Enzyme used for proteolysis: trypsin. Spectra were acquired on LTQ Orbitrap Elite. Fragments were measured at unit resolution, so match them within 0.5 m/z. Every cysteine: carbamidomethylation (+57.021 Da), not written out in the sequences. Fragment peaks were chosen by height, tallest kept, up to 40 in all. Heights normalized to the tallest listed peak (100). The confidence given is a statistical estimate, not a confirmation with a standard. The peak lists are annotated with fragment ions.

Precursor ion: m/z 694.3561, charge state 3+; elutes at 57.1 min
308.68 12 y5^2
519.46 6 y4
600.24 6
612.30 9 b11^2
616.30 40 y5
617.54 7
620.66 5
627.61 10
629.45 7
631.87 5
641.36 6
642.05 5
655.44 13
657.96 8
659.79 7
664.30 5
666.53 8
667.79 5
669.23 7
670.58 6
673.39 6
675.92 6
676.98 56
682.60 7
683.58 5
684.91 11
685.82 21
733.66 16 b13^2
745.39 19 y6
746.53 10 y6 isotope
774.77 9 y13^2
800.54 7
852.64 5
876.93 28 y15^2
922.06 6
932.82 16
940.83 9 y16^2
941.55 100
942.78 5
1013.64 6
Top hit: TVEGFYQVKNGLEPCIAR
Match probability: 0.90
Not ruled out: none close
Modified residues: only the fixed ones; Calculated monoisotopic mass: 2080.0412 Da; Mass error: +2.5 ppm; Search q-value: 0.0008; Measured neutral mass: 2080.046 Da; Order not fixed by the main ion series: T1-V2, G4-F5, Y6-G11, C15-R18